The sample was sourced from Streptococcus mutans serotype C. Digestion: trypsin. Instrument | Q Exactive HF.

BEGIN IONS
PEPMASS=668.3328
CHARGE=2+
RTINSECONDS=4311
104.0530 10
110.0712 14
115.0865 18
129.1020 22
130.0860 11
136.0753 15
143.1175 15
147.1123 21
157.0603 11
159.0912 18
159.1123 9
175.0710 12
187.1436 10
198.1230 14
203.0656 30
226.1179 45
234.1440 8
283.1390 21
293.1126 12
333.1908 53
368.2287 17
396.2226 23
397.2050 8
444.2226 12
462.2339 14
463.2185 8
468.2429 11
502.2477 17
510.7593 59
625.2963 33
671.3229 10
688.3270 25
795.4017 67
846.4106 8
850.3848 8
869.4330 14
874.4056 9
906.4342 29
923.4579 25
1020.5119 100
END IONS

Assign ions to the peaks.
{"y8": 1020.51, "y6": 795.40, "y8²⁺": 510.76, "y2": 333.19, "PQ internal": 226.12, "y4": 625.30, "b2": 203.07, "y7-NH3": 906.43, "PQGIYE internal": 688.33, "y7": 923.46, "IPQG internal": 396.22, "y1-H2O": 129.10, "y1": 147.11, "PQG internal": 283.14, "Imm-W": 159.09, "y8-NH3²⁺": 502.25, "Imm-Y": 136.08, "y3": 462.23, "PQ-CO internal": 198.12, "a2": 175.07, "YE internal": 293.11, "y3-H2O": 444.22, "y1-NH3": 130.09, "GIYE internal": 463.22}

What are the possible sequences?
SDIPQGIYEWK [confident]